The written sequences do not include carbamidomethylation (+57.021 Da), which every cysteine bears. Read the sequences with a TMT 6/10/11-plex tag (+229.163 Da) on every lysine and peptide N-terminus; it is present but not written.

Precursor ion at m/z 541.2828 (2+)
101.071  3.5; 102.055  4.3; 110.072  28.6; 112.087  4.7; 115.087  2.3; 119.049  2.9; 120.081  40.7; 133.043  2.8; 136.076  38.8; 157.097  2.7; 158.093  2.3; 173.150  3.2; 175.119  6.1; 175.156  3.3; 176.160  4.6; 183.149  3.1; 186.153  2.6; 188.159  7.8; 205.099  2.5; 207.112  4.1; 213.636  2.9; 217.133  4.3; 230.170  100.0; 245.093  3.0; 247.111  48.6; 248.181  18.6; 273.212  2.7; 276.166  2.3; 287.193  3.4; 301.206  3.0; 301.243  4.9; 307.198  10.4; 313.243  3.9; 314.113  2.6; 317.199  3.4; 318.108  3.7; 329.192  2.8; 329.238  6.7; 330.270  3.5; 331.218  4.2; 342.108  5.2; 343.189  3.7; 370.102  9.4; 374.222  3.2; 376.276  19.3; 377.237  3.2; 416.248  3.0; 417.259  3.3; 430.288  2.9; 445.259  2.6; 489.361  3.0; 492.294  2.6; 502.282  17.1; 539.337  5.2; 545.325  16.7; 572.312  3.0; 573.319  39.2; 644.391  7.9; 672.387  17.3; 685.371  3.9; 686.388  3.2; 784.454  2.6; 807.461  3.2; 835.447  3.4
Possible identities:
* GSAGAVYPM (confidence 99%)
Mods: only the fixed ones; Chemical formula: C45[13C]4H77N10[15N]O14S; Calculated monoisotopic mass: 1080.5477 Da; Precursor mass error: +3.1 ppm; Backbone bonds with an ion: 7 of 8; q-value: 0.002; Neutral mass: 1080.551 Da; Specificity: one end was not made by the enzyme; Order not shown by the fragments: P8-M9
Ions assigned: [(136.076, "immonium Y"), (230.170, "cleaved tag"), (247.111, "y2"), (287.193, "b1"), (374.222, "b2"), (445.259, "b3"), (502.282, "b4"), (545.325, "a5"), (573.319, "b5"), (644.391, "a6"), (672.387, "b6"), (807.461, "a7"), (835.447, "b7")]

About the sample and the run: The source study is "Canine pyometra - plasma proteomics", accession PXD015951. The specimen is from Canis lupus familiaris. Sample details: material: blood plasma. The digesting enzyme was trypsin. The experiment used Q Exactive Plus as its mass spectrometer.